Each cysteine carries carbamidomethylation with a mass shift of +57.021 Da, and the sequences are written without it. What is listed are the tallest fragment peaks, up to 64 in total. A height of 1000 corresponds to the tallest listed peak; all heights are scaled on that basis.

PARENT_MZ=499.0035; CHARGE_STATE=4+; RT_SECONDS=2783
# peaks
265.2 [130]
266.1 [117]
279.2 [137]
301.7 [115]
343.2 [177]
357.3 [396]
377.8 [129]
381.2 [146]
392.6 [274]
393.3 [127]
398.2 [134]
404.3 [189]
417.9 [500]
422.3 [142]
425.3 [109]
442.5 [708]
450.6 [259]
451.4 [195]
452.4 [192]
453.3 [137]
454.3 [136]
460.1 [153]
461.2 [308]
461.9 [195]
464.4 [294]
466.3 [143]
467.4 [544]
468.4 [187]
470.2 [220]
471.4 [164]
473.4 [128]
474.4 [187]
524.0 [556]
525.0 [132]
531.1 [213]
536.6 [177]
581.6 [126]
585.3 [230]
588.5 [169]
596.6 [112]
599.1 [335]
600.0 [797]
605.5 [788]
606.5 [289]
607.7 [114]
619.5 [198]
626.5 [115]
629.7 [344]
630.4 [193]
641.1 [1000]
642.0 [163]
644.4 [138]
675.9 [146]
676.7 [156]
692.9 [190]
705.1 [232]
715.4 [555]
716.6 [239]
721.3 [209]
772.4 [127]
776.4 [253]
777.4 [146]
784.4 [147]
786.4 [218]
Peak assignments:
b5++: 357.3
b3: 422.3
y8++: 467.4
b7++: 474.4
y9++: 524.0
b4: 585.3
y10++: 605.5
y11++: 641.1
y12++: 705.1
y6: 721.3
b6: 784.4
y13++: 786.4
Rank 1: HHFYQAYLVLSDTDRK (confidence 0.99)
Elemental formula: C91H133N25O26
Theoretical neutral mass: 1991.9854 Da
Precursor error: -0.2 ppm
Intensity explained: 29%
Bonds covered: 7 of 15
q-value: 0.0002
Source protein: J domain-containing protein (TCDM_03462, V5DK11)
Precursor neutral mass: 1991.985 Da

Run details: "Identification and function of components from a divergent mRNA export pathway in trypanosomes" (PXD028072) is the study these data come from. The sample derives from Trypanosoma cruzi Dm28c. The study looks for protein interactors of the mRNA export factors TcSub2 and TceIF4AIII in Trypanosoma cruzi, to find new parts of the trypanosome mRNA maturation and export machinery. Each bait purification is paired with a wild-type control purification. Recorded for this sample: strain: Dm28c; genotype: wild type. Proteolytic enzyme: trypsin. Mass spectrometer used: LTQ Orbitrap XL ETD. Fragment m/z values are accurate only to about 0.5.